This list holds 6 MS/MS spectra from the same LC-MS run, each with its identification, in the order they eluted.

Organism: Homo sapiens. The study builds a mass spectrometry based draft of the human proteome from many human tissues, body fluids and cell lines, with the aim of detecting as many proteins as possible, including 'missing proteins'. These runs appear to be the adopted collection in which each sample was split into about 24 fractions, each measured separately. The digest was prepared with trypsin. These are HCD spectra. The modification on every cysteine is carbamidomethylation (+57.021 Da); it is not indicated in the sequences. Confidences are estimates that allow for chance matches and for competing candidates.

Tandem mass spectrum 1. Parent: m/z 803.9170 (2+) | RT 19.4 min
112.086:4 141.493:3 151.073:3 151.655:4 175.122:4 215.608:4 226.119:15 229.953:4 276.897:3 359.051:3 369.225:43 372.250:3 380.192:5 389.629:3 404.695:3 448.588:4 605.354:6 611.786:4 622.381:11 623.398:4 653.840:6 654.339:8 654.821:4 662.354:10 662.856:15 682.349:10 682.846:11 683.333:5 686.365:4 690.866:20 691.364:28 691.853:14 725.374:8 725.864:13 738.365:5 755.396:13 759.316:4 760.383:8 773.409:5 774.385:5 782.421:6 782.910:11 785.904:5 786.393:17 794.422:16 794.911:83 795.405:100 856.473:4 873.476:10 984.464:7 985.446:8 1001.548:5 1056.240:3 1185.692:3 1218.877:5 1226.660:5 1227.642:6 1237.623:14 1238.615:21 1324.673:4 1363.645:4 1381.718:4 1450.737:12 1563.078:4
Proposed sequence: PQGPPQ(deam)QGGHPRPPR (confidence 0.85) or PQGPPQQ(deam)GGHPRPPR (confidence 0.15)
Localization is not certain.
Mods: deamidation on Q6
Formula: C69H107N25O20
Theoretical neutral mass: 1605.8124 Da
Precursor mass error: +4.4 ppm
Intensity explained: 60%
Source protein: Salivary acidic proline-rich phosphoprotein 1/2 (PRH1, P02810)
Order not shown by the fragments: P5-Q6, G8-H10, P11-R12
Annotation, assuming the first:
- 112.086: R-NH3 immonium
- 175.122: y_1
- 226.119: b_2
- 369.225: y_3
- 380.192: b_4
- 605.354: y_5-NH3
- 622.381: y_5
- 654.339: y_12-NH3++
- 662.856: y_12++
- 682.846: y_13-NH3++
- 691.364: y_13++
- 755.396: y_14++
- 794.911: precursor-H2O++
- 795.405: precursor-NH3++
- 856.473: y_8-NH3
- 873.476: y_8
- 985.446: b_10
- 1001.548: y_9
- 1227.642: y_11
- 1238.615: b_12
- 1324.673: y_12
- 1381.718: y_13

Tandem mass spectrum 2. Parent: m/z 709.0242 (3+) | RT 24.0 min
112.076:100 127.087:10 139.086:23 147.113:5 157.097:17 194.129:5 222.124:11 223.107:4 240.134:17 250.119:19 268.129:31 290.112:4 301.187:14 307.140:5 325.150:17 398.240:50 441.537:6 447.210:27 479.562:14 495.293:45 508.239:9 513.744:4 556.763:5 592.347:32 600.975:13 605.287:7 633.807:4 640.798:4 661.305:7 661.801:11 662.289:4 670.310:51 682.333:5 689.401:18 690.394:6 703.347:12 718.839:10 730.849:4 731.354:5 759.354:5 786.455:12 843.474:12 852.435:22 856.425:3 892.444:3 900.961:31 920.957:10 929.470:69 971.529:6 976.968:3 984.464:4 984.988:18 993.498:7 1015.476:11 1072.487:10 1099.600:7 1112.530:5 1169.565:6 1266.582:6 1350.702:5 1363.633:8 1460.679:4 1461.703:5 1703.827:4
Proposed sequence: (ac)-PQGPPQQGGHQQGPPPPPPGK (confidence 0.99)
Mods: acetylation on the N-terminus
Formula: C94H141N29O28
Theoretical neutral mass: 2124.0501 Da
Precursor mass error: +0.3 ppm
Intensity explained: 74%
Source protein: Salivary acidic proline-rich phosphoprotein 1/2 (PRH1, P02810)
Order not shown by the fragments: P5-Q7, G8-H10, P19-G20
Annotation:
- 112.076: a_1
- 147.113: y_1
- 240.134: a_2
- 250.119: b_2-H2O
- 268.129: b_2
- 301.187: y_3
- 307.140: b_3-H2O
- 325.150: b_3
- 398.240: y_4
- 495.293: y_5
- 513.744: b_10++
- 592.347: y_6
- 600.975: y_18+++
- 661.305: b_13-H2O++
- 661.801: b_13-NH3++
- 670.310: b_13++
- 689.401: y_7
- 703.347: precursor-NH3+++
- 718.839: b_14++
- 731.354: y_15-NH3++
- 786.455: y_8
- 843.474: y_9
- 852.435: y_17++
- 892.444: y_18-NH3++
- 900.961: y_18++
- 920.957: y_19-NH3++
- 929.470: y_19++
- 971.529: y_10
- 984.988: y_20-NH3++
- 993.498: y_20++
- 1099.600: y_11
- 1350.702: y_14
- 1461.703: y_15-NH3

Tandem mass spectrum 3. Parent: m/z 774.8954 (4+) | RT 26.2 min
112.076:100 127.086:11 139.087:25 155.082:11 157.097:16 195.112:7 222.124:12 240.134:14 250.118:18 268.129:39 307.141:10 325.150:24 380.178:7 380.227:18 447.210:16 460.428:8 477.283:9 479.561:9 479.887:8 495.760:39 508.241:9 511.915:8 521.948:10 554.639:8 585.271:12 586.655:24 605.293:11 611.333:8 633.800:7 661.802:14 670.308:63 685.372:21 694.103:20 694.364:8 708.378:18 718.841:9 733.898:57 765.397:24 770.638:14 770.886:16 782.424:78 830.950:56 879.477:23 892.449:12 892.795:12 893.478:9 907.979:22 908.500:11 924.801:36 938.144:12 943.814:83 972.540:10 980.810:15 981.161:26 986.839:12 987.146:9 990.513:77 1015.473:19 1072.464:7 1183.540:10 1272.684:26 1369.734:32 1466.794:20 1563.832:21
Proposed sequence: (ac)-PQGPPQQGGHQQGPPPPPPGKPQGPPPQGGR (confidence 0.90)
Mods: acetylation on the N-terminus
Formula: C136H206N44O40
Theoretical neutral mass: 3095.5438 Da
Precursor mass error: +2.8 ppm
Intensity explained: 76%
Source protein: Salivary acidic proline-rich phosphoprotein 1/2 (PRH1, P02810)
Order not shown by the fragments: P1-Q2, P5-Q12, P19-K21, P22-Q23, P26-R31
Annotation:
- 112.076: a_1
- 127.086: internal GP-CO
- 155.082: internal GP
- 195.112: internal PP
- 240.134: a_2
- 250.118: b_2-H2O
- 268.129: b_2
- 307.141: b_3-H2O
- 325.150: b_3
- 380.227: internal PPGK
- 477.283: internal PPPGK
- 495.760: y_10++
- 521.948: y_16+++
- 586.655: y_18+++
- 611.333: y_6
- 661.802: b_13-NH3++
- 670.308: b_13++
- 685.372: y_14++
- 708.378: y_7
- 718.841: b_14++
- 733.898: y_15++
- 765.397: y_8
- 770.638: precursor-NH3++++
- 770.886: precursor-NH3++++ M+1
- 782.424: y_16++
- 830.950: y_17++
- 879.477: y_18++
- 892.449: y_27+++
- 907.979: y_19++
- 924.801: y_28+++
- 943.814: y_29+++
- 990.513: y_10
- 1272.684: y_13
- 1369.734: y_14
- 1466.794: y_15
- 1563.832: y_16

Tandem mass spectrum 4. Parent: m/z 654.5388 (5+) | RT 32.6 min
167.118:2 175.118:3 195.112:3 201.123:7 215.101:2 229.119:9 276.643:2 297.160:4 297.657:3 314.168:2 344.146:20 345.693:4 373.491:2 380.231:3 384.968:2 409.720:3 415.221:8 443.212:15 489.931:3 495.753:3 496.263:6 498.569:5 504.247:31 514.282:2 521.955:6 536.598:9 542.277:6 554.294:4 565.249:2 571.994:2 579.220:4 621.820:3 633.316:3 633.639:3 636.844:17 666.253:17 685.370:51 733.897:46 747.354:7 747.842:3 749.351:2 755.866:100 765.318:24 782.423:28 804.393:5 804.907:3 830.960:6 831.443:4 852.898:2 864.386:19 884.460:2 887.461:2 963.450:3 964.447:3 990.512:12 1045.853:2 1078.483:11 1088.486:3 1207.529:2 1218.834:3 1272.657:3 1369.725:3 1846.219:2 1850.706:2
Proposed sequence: GRPQGPPQQGGHQQGPPPPPPGKPQGPPPQGGR at M+1 (confidence 0.90)
Mods: none
Formula: C142H219N49O41
Theoretical neutral mass: 3266.6558 Da
Intensity explained: 64%
Source protein: Salivary acidic proline-rich phosphoprotein 1/2 (PRH1, P02810)
Order not shown by the fragments: G1-G5, Q9-G15, P21-K23, P24-P28, P29-G32
Annotation:
- 167.118: internal PP-CO
- 175.118: y_1
- 195.112: internal PP
- 297.160: b_6++
- 297.657: y_6-NH3++
- 345.693: b_7++
- 380.231: internal PPGK
- 409.720: b_8++
- 495.753: y_10++
- 496.263: b_5
- 504.247: b_15+++
- 514.282: y_5
- 521.955: y_16+++
- 536.598: b_16+++
- 554.294: y_17+++
- 633.639: b_19+++
- 636.844: y_13++
- 685.370: y_14++
- 733.897: y_15++
- 747.354: b_15-NH3++
- 755.866: b_15++
- 782.423: y_16++
- 804.393: b_16++
- 830.960: y_17++
- 990.512: y_10
- 1272.657: y_13
- 1369.725: y_14

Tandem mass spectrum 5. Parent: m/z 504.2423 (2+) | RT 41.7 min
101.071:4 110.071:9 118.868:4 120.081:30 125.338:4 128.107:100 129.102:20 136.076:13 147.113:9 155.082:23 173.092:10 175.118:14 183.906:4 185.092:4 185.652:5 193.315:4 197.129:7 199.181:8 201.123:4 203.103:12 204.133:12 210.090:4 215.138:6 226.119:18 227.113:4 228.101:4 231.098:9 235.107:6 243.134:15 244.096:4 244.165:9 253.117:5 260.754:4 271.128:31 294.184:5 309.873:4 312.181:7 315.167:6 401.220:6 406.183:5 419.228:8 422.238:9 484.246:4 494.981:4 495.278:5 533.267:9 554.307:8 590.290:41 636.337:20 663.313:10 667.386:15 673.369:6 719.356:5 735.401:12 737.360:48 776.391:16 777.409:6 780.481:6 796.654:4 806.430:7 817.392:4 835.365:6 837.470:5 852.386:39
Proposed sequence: (ac)-LDFGNSQGK (confidence 0.99)
Mods: acetylation on the N-terminus
Formula: C43H66N12O16
Theoretical neutral mass: 1006.4720 Da
Precursor mass error: -1.9 ppm
Intensity explained: 53%
Source protein: Gamma-glutamylcyclotransferase (GGCT, O75223)
Order not shown by the fragments: S6-Q7
Annotation:
- 101.071: Q immonium
- 120.081: F immonium
- 128.107: a_1
- 129.102: y_1-H2O
- 147.113: y_1
- 204.133: y_2
- 243.134: a_2
- 253.117: b_2-H2O
- 271.128: b_2
- 315.167: y_3-NH3
- 401.220: y_4-H2O
- 419.228: y_4
- 533.267: y_5
- 590.290: y_6
- 719.356: y_7-H2O
- 737.360: y_7
- 835.365: y_8-NH3
- 852.386: y_8

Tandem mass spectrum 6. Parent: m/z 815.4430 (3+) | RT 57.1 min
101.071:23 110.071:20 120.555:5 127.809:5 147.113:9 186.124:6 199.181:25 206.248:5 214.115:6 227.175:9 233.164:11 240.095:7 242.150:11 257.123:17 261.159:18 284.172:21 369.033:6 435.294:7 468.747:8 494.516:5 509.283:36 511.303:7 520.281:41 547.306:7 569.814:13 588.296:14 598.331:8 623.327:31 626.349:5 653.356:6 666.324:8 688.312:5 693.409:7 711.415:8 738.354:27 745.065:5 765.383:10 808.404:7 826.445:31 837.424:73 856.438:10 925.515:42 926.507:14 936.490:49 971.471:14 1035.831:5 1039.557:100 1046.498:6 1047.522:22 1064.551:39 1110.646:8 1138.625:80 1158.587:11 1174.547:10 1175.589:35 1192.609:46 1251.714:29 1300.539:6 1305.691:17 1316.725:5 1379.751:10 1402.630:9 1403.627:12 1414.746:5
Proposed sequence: IFIHSLDVNVIQQVVDNPQHK at M+1 (confidence 0.90)
Mods: none
Formula: C110H175N31O32
Theoretical neutral mass: 2442.3019 Da
Intensity explained: 78%
Source protein: BPI fold-containing family A member 2 (BPIFA2, Q96DR5)
Order not shown by the fragments: I1-F2, I3-H4, P18-Q19
Annotation:
- 101.071: Q immonium
- 110.071: H immonium
- 147.113: y_1
- 233.164: a_2
- 242.150: internal IQ
- 257.123: internal QQ
- 261.159: b_2
- 284.172: y_2
- 468.747: y_8++
- 509.283: y_4
- 511.303: b_4
- 520.281: b_9++
- 569.814: b_10++
- 588.296: y_10-NH3++
- 598.331: b_5
- 623.327: y_5
- 653.356: y_11++
- 693.409: b_6-H2O
- 711.415: b_6
- 738.354: y_6
- 826.445: b_7
- 837.424: y_7
- 925.515: b_8
- 936.490: y_8
- 1039.557: b_9
- 1047.522: y_9-NH3
- 1064.551: y_9
- 1138.625: b_10
- 1175.589: y_10-NH3
- 1192.609: y_10
- 1251.714: b_11
- 1305.691: y_11